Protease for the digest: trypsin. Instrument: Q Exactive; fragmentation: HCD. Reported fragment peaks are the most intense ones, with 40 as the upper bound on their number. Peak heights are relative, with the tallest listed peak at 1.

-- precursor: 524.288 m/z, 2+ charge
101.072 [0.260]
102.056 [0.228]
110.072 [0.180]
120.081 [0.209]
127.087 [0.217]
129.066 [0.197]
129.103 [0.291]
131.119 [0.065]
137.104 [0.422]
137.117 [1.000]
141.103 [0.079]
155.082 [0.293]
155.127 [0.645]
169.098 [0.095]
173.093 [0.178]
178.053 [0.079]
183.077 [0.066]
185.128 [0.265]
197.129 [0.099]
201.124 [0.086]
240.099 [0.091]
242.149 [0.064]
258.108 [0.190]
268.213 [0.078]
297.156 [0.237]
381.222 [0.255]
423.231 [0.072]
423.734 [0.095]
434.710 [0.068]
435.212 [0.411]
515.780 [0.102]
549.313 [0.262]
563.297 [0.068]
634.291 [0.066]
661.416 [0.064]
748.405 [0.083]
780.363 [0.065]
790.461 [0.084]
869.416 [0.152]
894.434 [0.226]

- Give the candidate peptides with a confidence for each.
    QEEK[+8.0142]EQIK[+8.0142], 99%

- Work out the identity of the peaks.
  137.12,y1-H2O
155.13,y1
101.07,a1
102.06,imm. E
258.11,b2
515.78,precursor-NH3(2+)
240.10,b2-H2O
790.46,y6
268.21,y2
634.29,b5-H2O
780.36,b6
661.42,y5

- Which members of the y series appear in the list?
  y1, y2, y5 and y6.

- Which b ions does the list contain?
  b2 and b6.